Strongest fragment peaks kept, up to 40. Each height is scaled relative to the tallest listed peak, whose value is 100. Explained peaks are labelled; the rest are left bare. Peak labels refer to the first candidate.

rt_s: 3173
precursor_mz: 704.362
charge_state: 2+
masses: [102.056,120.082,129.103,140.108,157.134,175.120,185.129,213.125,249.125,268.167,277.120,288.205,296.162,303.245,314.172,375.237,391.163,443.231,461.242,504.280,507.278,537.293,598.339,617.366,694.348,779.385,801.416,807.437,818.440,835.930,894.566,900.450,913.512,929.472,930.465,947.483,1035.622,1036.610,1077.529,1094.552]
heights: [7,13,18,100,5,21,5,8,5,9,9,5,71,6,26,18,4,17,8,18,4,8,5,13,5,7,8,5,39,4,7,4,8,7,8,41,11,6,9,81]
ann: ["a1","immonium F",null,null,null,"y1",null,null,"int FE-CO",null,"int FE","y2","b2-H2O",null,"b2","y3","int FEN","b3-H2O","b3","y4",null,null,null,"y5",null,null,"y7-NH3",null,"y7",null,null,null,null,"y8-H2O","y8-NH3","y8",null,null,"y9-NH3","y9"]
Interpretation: EK(+56.03)FENSIESLR
Conf.: very likely, 90%
Modifications: propionylation on K2; Bonds covered: 8 of 10; Protein match: Serine beta-lactamase-like protein LACTB, mitochondrial (LACTB, P83111); Location: 296-306; Species: Homo sapiens; Order not shown by the fragments: E1-K2, N5-S6

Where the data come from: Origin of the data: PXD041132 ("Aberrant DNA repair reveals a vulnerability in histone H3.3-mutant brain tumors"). Sample species: Homo sapiens. Sample details: strain: U2OS; material: cells (histone gel bands from total extract). Digestion: trypsin. Mass spectrometer Q Exactive HF, fragmentation HCD.